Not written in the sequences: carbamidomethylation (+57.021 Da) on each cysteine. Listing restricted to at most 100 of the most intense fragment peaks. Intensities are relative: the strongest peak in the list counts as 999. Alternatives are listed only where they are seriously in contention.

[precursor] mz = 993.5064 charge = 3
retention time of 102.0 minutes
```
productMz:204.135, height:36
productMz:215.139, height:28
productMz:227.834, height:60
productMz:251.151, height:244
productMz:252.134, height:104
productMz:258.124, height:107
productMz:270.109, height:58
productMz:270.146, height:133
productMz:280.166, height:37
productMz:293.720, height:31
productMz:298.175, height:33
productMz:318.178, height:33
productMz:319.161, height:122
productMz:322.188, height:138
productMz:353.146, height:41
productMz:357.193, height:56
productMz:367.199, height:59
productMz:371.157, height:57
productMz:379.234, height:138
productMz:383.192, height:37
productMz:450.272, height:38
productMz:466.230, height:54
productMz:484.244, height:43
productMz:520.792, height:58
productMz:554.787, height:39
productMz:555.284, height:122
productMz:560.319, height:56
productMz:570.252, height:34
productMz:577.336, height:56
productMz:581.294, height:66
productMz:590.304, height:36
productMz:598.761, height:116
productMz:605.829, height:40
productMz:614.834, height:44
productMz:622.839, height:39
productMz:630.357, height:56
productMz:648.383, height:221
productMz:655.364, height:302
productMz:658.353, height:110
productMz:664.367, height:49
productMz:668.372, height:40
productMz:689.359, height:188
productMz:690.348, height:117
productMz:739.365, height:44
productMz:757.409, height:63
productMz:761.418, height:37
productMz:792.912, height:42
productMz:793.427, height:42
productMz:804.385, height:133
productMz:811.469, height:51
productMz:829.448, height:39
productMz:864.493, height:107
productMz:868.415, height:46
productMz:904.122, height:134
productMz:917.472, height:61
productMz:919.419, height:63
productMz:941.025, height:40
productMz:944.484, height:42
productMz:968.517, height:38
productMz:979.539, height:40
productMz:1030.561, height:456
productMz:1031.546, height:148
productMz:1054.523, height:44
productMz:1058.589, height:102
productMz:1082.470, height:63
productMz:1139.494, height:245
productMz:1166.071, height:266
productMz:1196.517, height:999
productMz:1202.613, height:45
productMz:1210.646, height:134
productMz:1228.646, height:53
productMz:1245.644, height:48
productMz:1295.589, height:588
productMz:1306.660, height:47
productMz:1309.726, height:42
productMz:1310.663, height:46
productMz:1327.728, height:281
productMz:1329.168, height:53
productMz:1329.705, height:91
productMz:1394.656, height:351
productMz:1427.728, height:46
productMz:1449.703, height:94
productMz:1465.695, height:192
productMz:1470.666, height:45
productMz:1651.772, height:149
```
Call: TPAPPLAPGDLPTVWAVVGGYDDEGEAKR
Confidence in the match: 90%
Also possible: PTAPPLAPGDLPTVWAVVGGYDDEGEAKR, probability 5%
Modifications: none
Elemental formula: C134H204N34O43
Matched intensity: 62%
Cleavages seen: 18 of 28
From protein: Methyltransferase (MXAN_2401, Q1D9Q2)
Position in protein: 153-181
Taxon: Myxococcus xanthus
Neutral mass: 2977.497 Da
Annotation, assuming the first:
* 252.134 = b3-H2O
* 258.124 = WA internal
* 270.109 = PGD internal
* 270.146 = b3
* 280.166 = PTV-H2O internal
* 298.175 = PTV internal
* 357.193 = VWA internal
* 367.199 = b4
* 379.234 = APPL internal
* 383.192 = PGDL internal
* 560.319 = y5
* 570.252 = y10(2+)
* 577.336 = b6
* 581.294 = PGDLPT internal
* 598.761 = y11(2+)
* 630.357 = b7-H2O
* 648.383 = b7
* 689.359 = y6
* 804.385 = y7
* 917.472 = b10
* 919.419 = y8
* 1030.561 = b11
* 1082.470 = y9
* 1139.494 = y10
* 1166.071 = y22(2+)
* 1196.517 = y11
* 1210.646 = b13-H2O
* 1228.646 = b13
* 1295.589 = y12
* 1306.660 = y25(2+)
* 1309.726 = b14-H2O
* 1327.728 = b14
* 1394.656 = y13
* 1465.695 = y14
* 1651.772 = y15

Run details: Material from Myxococcus xanthus DK 1622 was analysed. Experimental condition: strain: DK1622 derivative. The digest was prepared with trypsin. The mass spectrometer used for acquisition was Q Exactive.